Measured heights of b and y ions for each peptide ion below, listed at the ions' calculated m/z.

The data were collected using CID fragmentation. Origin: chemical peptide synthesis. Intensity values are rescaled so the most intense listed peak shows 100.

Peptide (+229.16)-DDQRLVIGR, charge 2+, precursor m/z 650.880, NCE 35
232.140 ... 1 (y2) / 345.224 ... 35 (y3) / 357.243 ... 1 (y6 2+) / 372.696 ... 5 (b4 2+) / 421.272 ... 85 (y7 2+)
429.238 ... 3 (b5 2+) / 444.293 ... 8 (y4) / 460.224 ... 100 (b2) / 478.785 ... 68 (y8 2+) / 535.314 ... 8 (b7 2+)
557.377 ... 13 (y5) / 563.825 ... 25 (b8 2+) / 588.283 ... 7 (b3) / 713.478 ... 3 (y6) / 744.384 ... 6 (b4)
841.537 ... 64 (y7) / 857.468 ... 2 (b5) / 956.564 ... 29 (y8) / 1069.620 ... 4 (b7) / 1126.642 ... 13 (b8)

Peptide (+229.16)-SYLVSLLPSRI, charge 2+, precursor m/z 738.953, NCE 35
288.203 ... 2 (y2) / 317.202 ... 19 (b1) / 375.235 ... 1 (y3) / 472.288 ... 42 (y4) / 480.266 ... 41 (b2)
585.372 ... 24 (y5) / 593.350 ... 66 (b3) / 673.406 ... 68 (b10 2+) / 692.418 ... 58 (b4) / 698.456 ... 16 (y6)
779.450 ... 39 (b5) / 785.488 ... 64 (y7) / 884.556 ... 65 (y8) / 892.534 ... 62 (b6) / 997.640 ... 38 (y9)
1005.618 ... 100 (b7) / 1160.704 ... 35 (y10) / 1189.703 ... 4 (b9)

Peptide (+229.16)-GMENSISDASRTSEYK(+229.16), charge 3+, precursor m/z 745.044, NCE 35
287.192 ... 2 (b1) / 376.276 ... 8 (y1) / 418.232 ... 3 (b2) / 539.339 ... 21 (y2) / 547.275 ... 8 (b3)
585.819 ... 100 (y8 2+) / 643.333 ... 3 (y9 2+) / 661.318 ... 7 (b4) / 668.382 ... 7 (y3) / 686.849 ... 5 (y10 2+)
689.335 ... 6 (b11 2+) / 748.350 ... 5 (b5) / 755.414 ... 8 (y4) / 783.375 ... 2 (b13 2+) / 786.907 ... 6 (y12 2+)
843.928 ... 16 (y13 2+) / 847.896 ... 22 (b14 2+) / 856.461 ... 18 (y5) / 861.434 ... 8 (b6) / 908.450 ... 5 (y14 2+)
929.428 ... 6 (b15 2+) / 948.466 ... 4 (b7) / 973.970 ... 5 (y15 2+) / 1012.562 ... 2 (y6) / 1063.493 ... 44 (b8)
1134.530 ... 4 (b9) / 1170.632 ... 3 (y8) / 1221.562 ... 2 (b10)

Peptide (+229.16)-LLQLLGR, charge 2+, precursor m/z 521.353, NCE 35
175.119 ... 20 (y1) / 229.658 ... 53 (y4 2+) / 232.140 ... 7 (y2) / 343.254 ... 48 (b1) / 345.224 ... 10 (y3)
456.338 ... 38 (b2) / 458.309 ... 16 (y4) / 584.397 ... 79 (b3) / 586.367 ... 29 (y5) / 697.481 ... 100 (b4)
699.451 ... 98 (y6) / 810.565 ... 73 (b5) / 867.586 ... 49 (b6)

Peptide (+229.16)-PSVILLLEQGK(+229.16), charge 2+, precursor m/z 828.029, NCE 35
376.276 ... 28 (y1) / 414.255 ... 50 (b2) / 433.297 ... 35 (y2) / 458.787 ... 2 (y6 2+) / 513.323 ... 85 (b3)
515.329 ... 4 (y7 2+) / 561.356 ... 48 (y3) / 571.871 ... 2 (y8 2+) / 621.405 ... 2 (y9 2+) / 626.407 ... 87 (b4)
690.398 ... 52 (y4) / 739.492 ... 96 (b5) / 803.482 ... 69 (y5) / 852.576 ... 57 (b6) / 916.567 ... 73 (y6)
965.660 ... 47 (b7) / 1029.651 ... 100 (y7) / 1094.702 ... 44 (b8) / 1142.735 ... 96 (y8) / 1222.761 ... 20 (b9)
1241.803 ... 16 (y9) / 1279.782 ... 10 (b10) / 1328.835 ... 8 (y10)

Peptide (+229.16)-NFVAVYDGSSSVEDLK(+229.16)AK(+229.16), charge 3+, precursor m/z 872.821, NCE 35
344.213 ... 13 (b1) / 376.276 ... 23 (y1) / 402.789 ... 5 (y3 2+) / 447.313 ... 21 (y2) / 459.331 ... 90 (y4 2+)
491.282 ... 32 (b2) / 516.845 ... 25 (y5 2+) / 581.366 ... 15 (y6 2+) / 590.350 ... 44 (b3) / 630.900 ... 9 (y7 2+)
661.387 ... 45 (b4) / 674.416 ... 10 (y8 2+) / 717.932 ... 13 (y9 2+) / 760.456 ... 64 (b5) / 761.448 ... 30 (y10 2+)
789.959 ... 100 (y11 2+) / 804.571 ... 23 (y3) / 847.472 ... 37 (y12 2+) / 917.655 ... 19 (y4) / 923.519 ... 12 (b6)
929.004 ... 35 (y13 2+) / 978.538 ... 35 (y14 2+) / 1014.057 ... 81 (y15 2+) / 1032.682 ... 14 (y5) / 1038.546 ... 83 (b7)
1063.591 ... 33 (y16 2+) / 1085.575 ... 34 (b16 2+) / 1095.567 ... 6 (b8) / 1121.094 ... 25 (b17 2+) / 1137.125 ... 22 (y17 2+)
1161.724 ... 16 (y6) / 1182.599 ... 7 (b9) / 1260.793 ... 3 (y7) / 1269.631 ... 3 (b10) / 1347.825 ... 3 (y8)
1356.663 ... 3 (b11) / 1434.857 ... 4 (y9) / 1455.732 ... 3 (b12) / 1521.889 ... 2 (y10) / 1578.910 ... 6 (y11)
1584.774 ... 6 (b13) / 1693.937 ... 3 (y12) / 1699.801 ... 28 (b14) / 1812.885 ... 2 (b15) / 1857.001 ... 2 (y13)

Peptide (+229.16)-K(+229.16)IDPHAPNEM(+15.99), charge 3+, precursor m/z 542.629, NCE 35
408.273 ... 100 (b3 2+) / 456.800 ... 1 (b4 2+) / 506.192 ... 10 (y4) / 520.229 ... 2 (y9 2+) / 525.329 ... 13 (b5 2+)
560.848 ... 14 (b6 2+) / 577.229 ... 5 (y5) / 609.374 ... 1 (b7 2+) / 666.395 ... 4 (b8 2+) / 714.288 ... 2 (y6)
730.917 ... 3 (b9 2+) / 811.340 ... 18 (y7) / 815.539 ... 5 (b3)

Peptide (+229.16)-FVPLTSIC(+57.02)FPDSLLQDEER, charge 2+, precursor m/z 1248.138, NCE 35
377.239 ... 23 (b1) / 433.204 ... 10 (y3) / 476.307 ... 55 (b2) / 548.231 ... 4 (y4) / 573.360 ... 3 (b3)
676.290 ... 5 (y5) / 686.444 ... 13 (b4) / 787.492 ... 11 (b5) / 789.374 ... 6 (y6) / 874.524 ... 11 (b6)
902.458 ... 3 (y7) / 987.608 ... 12 (b7) / 989.490 ... 100 (y8) / 1010.488 ... 6 (y17 2+) / 1060.022 ... 6 (y18 2+)
1104.517 ... 4 (y9) / 1147.638 ... 19 (b8) / 1201.570 ... 47 (y10) / 1294.707 ... 24 (b9) / 1348.638 ... 18 (y11)
1391.760 ... 2 (b10) / 1506.786 ... 56 (b11) / 1508.669 ... 37 (y12) / 1593.818 ... 3 (b12) / 1621.753 ... 14 (y13)
1706.902 ... 5 (b13) / 1708.785 ... 26 (y14) / 1809.832 ... 17 (y15) / 1819.987 ... 6 (b14) / 1922.916 ... 2 (y16)
1948.045 ... 3 (b15)

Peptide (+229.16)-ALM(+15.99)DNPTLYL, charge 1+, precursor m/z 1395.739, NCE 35
414.291 ... 3 (b2) / 561.327 ... 3 (b3) / 606.350 ... 2 (y5) / 676.354 ... 43 (b4) / 720.393 ... 1 (y6)
790.397 ... 31 (b5) / 887.449 ... 3 (b6) / 988.497 ... 21 (b7) / 1095.539 ... 2 (y9) / 1101.581 ... 81 (b8)
1264.645 ... 100 (b9)

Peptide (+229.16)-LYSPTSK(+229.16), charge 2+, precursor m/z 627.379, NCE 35
343.254 ... 61 (b1) / 376.276 ... 19 (y1) / 463.308 ... 16 (y2) / 506.318 ... 64 (b2) / 564.355 ... 7 (y3)
593.350 ... 84 (b3) / 661.408 ... 100 (y4) / 690.402 ... 2 (b4) / 748.440 ... 89 (y5) / 791.450 ... 8 (b5)
878.482 ... 7 (b6) / 911.504 ... 99 (y6)

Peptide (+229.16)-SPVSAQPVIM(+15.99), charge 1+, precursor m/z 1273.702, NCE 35
475.258 ... 6 (y4) / 513.323 ... 6 (b3) / 600.355 ... 8 (b4) / 603.317 ... 1 (y5) / 671.393 ... 17 (b5)
799.451 ... 100 (b6) / 896.504 ... 4 (b7) / 957.507 ... 13 (y9) / 995.572 ... 37 (b8) / 1108.656 ... 94 (b9)

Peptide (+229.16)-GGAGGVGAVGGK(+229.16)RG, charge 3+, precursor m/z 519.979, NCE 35
287.192 ... 4 (b1) / 323.714 ... 3 (y4 2+) / 344.213 ... 8 (b2) / 352.224 ... 9 (y5 2+) / 401.758 ... 8 (y6 2+)
415.250 ... 8 (b3) / 437.277 ... 6 (y7 2+) / 465.788 ... 13 (y8 2+) / 472.272 ... 13 (b4) / 529.293 ... 34 (b5)
543.833 ... 6 (y10 2+) / 572.343 ... 20 (y11 2+) / 607.862 ... 13 (y12 2+) / 628.362 ... 14 (b6) / 636.373 ... 21 (y13 2+)
646.420 ... 4 (y4) / 663.898 ... 8 (b12 2+) / 685.383 ... 39 (b7) / 703.441 ... 100 (y5) / 756.420 ... 39 (b8)
802.510 ... 8 (y6) / 855.489 ... 7 (b9) / 873.547 ... 3 (y7) / 912.510 ... 2 (b10) / 930.568 ... 10 (y8)

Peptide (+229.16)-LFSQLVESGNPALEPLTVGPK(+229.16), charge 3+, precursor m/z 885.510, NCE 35
315.213 ... 5 (y4 2+) / 343.254 ... 8 (b1) / 376.276 ... 37 (y1) / 470.805 ... 12 (y7 2+) / 473.328 ... 29 (y2)
490.323 ... 7 (b2) / 530.350 ... 100 (y3) / 535.326 ... 10 (y8 2+) / 627.387 ... 3 (y10 2+) / 629.418 ... 15 (y4)
675.913 ... 10 (y11 2+) / 730.466 ... 14 (y5) / 732.935 ... 8 (y12 2+) / 761.446 ... 3 (y13 2+) / 804.962 ... 14 (y14 2+)
818.497 ... 12 (b5) / 843.550 ... 5 (y6) / 869.483 ... 37 (y15 2+) / 917.566 ... 19 (b6) / 919.017 ... 5 (y16 2+)
940.603 ... 49 (y7) / 975.559 ... 8 (y17 2+) / 1039.588 ... 5 (y18 2+) / 1046.608 ... 19 (b7) / 1069.646 ... 19 (y8)
1083.104 ... 10 (y19 2+) / 1133.640 ... 3 (b8) / 1156.639 ... 15 (y20 2+) / 1182.729 ... 7 (y9) / 1190.662 ... 5 (b9)
1253.767 ... 2 (y10) / 1304.705 ... 22 (b10) / 1350.819 ... 5 (y11) / 1472.795 ... 3 (b12) / 1585.879 ... 7 (b13)
1714.921 ... 20 (b14)

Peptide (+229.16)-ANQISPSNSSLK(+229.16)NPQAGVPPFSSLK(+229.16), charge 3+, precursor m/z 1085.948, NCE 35
376.276 ... 3 (y1) / 415.250 ... 2 (b2) / 489.360 ... 3 (y2) / 502.803 ... 10 (y7 2+) / 543.309 ... 9 (b3)
576.392 ... 3 (y3) / 656.393 ... 12 (b4) / 663.424 ... 5 (y4) / 728.922 ... 2 (y12 2+) / 743.425 ... 12 (b5)
810.492 ... 4 (y5) / 843.483 ... 10 (b12 2+) / 900.504 ... 26 (b13 2+) / 907.545 ... 5 (y6) / 927.510 ... 1 (b7)
949.031 ... 2 (b14 2+) / 964.572 ... 3 (y14 2+) / 1004.598 ... 100 (y7) / 1013.060 ... 11 (b15 2+) / 1021.114 ... 4 (y15 2+)
1041.553 ... 2 (b8) / 1048.579 ... 19 (b16 2+) / 1064.630 ... 4 (y16 2+) / 1103.666 ... 5 (y8) / 1108.146 ... 2 (y17 2+)
1126.624 ... 87 (b18 2+) / 1128.585 ... 3 (b9) / 1160.688 ... 10 (y9) / 1215.617 ... 2 (b10) / 1231.725 ... 5 (y10)
1257.210 ... 16 (y20 2+) / 1297.211 ... 2 (b21 2+) / 1300.726 ... 16 (y21 2+) / 1328.701 ... 3 (b11) / 1357.268 ... 5 (y22 2+)
1359.783 ... 1 (y11) / 1421.297 ... 1 (y23 2+) / 1440.785 ... 4 (b24 2+) / 1456.836 ... 16 (y12) / 1478.319 ... 4 (y24 2+)
1570.879 ... 5 (y13) / 1685.959 ... 3 (b12) / 1800.002 ... 5 (b13)